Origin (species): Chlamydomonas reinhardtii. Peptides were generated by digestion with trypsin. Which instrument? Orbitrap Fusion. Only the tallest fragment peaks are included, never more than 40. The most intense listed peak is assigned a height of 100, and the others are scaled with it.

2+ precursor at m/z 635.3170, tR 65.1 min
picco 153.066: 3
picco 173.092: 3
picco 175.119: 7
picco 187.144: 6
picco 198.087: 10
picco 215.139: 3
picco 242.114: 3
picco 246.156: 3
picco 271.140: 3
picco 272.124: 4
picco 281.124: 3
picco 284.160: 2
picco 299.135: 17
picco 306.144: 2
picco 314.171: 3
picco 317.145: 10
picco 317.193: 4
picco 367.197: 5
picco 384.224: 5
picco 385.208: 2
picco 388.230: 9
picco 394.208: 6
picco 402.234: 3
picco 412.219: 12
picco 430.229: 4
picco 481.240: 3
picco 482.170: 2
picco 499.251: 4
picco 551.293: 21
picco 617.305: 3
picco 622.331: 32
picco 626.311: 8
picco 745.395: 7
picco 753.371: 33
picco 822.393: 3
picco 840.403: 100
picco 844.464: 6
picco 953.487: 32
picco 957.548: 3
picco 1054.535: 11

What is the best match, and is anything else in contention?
{"GSATLSMAYAAAR": 0.99}

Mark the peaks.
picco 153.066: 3 unknown
picco 173.092: 3 int. AT
picco 175.119: 7 y1
picco 187.144: 6 int. TL-28
picco 198.087: 10 b3-18
picco 215.139: 3 int. TL
picco 242.114: 3 unknown
picco 246.156: 3 y2
picco 271.140: 3 unknown
picco 272.124: 4 unknown
picco 281.124: 3 unknown
picco 284.160: 2 unknown
picco 299.135: 17 b4-18
picco 306.144: 2 int. AYA
picco 314.171: 3 unknown
picco 317.145: 10 b4
picco 317.193: 4 y3
picco 367.197: 5 unknown
picco 384.224: 5 unknown
picco 385.208: 2 unknown
picco 388.230: 9 y4
picco 394.208: 6 unknown
picco 402.234: 3 a5
picco 412.219: 12 b5-18
picco 430.229: 4 b5
picco 481.240: 3 unknown
picco 482.170: 2 unknown
picco 499.251: 4 b6-18
picco 551.293: 21 y5
picco 617.305: 3 unknown
picco 622.331: 32 y6
picco 626.311: 8 precursor-18^2
picco 745.395: 7 unknown
picco 753.371: 33 y7
picco 822.393: 3 y8-18
picco 840.403: 100 y8
picco 844.464: 6 unknown
picco 953.487: 32 y9
picco 957.548: 3 unknown
picco 1054.535: 11 y10